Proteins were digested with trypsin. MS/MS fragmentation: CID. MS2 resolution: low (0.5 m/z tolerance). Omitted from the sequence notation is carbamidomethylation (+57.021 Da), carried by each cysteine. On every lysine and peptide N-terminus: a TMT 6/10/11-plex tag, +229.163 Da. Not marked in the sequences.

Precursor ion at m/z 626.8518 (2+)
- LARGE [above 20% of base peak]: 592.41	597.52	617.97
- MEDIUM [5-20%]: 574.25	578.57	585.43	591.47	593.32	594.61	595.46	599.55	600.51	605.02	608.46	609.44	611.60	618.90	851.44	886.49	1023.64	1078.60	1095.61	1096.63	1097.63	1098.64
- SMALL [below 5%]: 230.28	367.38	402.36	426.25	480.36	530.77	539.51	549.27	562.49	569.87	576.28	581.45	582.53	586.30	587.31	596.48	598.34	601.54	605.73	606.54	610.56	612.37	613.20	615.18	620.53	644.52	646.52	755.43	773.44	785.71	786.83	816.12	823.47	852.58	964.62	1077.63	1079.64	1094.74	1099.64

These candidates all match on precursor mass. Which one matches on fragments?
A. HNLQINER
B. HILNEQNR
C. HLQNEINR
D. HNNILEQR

C, which is HLQNEINR. The b and y ions that match come to 5 for A, 8 for B, 11 for C and 5 for D.

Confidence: 95%
Annotated peaks: b1 367.38, y3 402.36, b2 480.36, b3-NH3 591.47, b3 608.46, precursor-H2O^2 617.97, y6-H2O 755.43, y6 773.44, b5 851.44, b5+i 852.58, y7 886.49, b6 964.62, b7 1078.60, b7+i 1079.64